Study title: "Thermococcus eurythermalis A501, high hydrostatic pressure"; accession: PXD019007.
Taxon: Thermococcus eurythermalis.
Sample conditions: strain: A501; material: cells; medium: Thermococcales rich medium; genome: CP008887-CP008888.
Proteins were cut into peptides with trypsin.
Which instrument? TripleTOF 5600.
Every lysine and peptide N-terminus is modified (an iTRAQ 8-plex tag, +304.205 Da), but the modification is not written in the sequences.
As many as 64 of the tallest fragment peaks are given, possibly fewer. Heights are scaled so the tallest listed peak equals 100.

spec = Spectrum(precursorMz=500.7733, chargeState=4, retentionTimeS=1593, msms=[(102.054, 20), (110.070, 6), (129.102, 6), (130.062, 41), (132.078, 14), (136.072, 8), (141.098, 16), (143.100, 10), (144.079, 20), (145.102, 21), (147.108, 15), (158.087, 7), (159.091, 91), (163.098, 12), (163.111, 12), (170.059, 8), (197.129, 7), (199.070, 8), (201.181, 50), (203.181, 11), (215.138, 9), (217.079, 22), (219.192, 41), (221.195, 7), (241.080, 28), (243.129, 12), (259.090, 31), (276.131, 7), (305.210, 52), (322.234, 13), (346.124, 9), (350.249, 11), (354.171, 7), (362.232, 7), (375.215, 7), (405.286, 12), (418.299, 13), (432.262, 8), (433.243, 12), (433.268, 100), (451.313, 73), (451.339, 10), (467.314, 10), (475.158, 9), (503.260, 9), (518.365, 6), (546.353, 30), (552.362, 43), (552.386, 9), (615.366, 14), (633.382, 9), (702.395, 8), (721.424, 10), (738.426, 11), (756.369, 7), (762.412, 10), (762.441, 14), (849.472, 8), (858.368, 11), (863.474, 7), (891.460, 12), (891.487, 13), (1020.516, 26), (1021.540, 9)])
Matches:
1. QLSEEEIEWTK (0.99)
Calculated monoisotopic mass: 1999.0723 Da
Error: -4.1 ppm
Intensity explained: 46%
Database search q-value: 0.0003
Protein match: Acetyltransferase (TEU_07400, A0A097QUL6)
Precursor neutral mass: 1999.064 Da
Residues the ladder does not order: I7-E8
Interpreted peaks: 451.313 is y1, 552.362 is y2, 738.426 is y3, 433.268 is b1, 546.353 is b2, 633.382 is b3, 762.441 is b4, 891.460 is b5, 1020.516 is b6, 721.424 is y3-NH3, 849.472 is y4-H2O, 615.366 is b3-H2O, 518.365 is a2, 863.474 is a5, 346.124 is int. SEE, 102.054 is imm. E, 159.091 is imm. W, 305.210 is tag ion